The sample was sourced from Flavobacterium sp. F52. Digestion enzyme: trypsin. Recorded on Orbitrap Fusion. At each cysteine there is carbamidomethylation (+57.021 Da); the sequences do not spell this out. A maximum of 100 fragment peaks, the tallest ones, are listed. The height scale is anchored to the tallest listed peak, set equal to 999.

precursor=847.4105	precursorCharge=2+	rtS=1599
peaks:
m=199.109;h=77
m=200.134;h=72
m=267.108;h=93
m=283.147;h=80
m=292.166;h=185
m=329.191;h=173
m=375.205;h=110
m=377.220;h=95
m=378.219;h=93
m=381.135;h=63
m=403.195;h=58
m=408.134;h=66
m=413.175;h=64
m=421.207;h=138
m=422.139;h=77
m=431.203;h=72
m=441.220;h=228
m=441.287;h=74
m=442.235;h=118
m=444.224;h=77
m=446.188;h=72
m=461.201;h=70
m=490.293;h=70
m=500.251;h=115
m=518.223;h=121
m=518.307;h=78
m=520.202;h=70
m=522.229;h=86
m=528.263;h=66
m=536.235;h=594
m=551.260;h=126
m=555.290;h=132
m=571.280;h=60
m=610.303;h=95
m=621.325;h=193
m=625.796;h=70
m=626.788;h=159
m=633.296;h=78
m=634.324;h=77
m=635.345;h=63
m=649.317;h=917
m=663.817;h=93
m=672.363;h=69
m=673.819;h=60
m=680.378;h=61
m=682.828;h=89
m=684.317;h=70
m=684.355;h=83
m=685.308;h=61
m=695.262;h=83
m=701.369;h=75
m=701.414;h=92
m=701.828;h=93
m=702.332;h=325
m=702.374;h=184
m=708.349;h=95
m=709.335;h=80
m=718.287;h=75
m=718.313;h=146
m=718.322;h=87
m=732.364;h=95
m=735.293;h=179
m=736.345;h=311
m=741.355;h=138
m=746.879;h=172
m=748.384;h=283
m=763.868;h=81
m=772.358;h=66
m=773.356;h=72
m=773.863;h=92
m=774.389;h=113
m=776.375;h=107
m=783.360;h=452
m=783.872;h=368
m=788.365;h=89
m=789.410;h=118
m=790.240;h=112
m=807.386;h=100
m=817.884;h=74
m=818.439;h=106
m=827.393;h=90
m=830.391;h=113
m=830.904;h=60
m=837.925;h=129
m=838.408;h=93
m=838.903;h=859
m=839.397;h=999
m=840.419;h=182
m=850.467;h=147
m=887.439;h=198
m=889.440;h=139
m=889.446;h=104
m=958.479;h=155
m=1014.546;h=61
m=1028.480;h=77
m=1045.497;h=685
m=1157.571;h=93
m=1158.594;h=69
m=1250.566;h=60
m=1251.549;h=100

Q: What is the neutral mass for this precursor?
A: Applying (m/z − 1.00728) × 2 yields 1692.806 Da.

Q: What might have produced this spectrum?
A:
  KYEDISAGEFLHER: high

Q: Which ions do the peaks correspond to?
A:
* 292.166 = b2
* 403.195 = b3-H2O
* 421.207 = b3
* 441.220 = y3
* 444.224 = y7 2+
* 518.223 = b4-H2O
* 536.235 = b4
* 571.280 = y10-NH3 2+
* 621.325 = a5
* 649.317 = b5
* 684.355 = y5-NH3
* 701.369 = y5
* 701.828 = y12 2+
* 736.345 = b6
* 783.360 = y13 2+
* 807.386 = b7
* 838.408 = precursor-H2O 2+
* 838.903 = precursor-NH3 2+
* 839.397 = precursor-NH3 2+ isotope
* 887.439 = y7
* 958.479 = y8
* 1028.480 = y9-NH3
* 1045.497 = y9
* 1158.594 = y10

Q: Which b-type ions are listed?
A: b2, b3, b4, b5, b6 and b7.

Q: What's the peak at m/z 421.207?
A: m/z 421.207 represents b3, namely the first 3 residues (KYE), charge 1+.

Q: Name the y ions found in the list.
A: y3, y5, y7, y8, y9, y10, y12 and y13.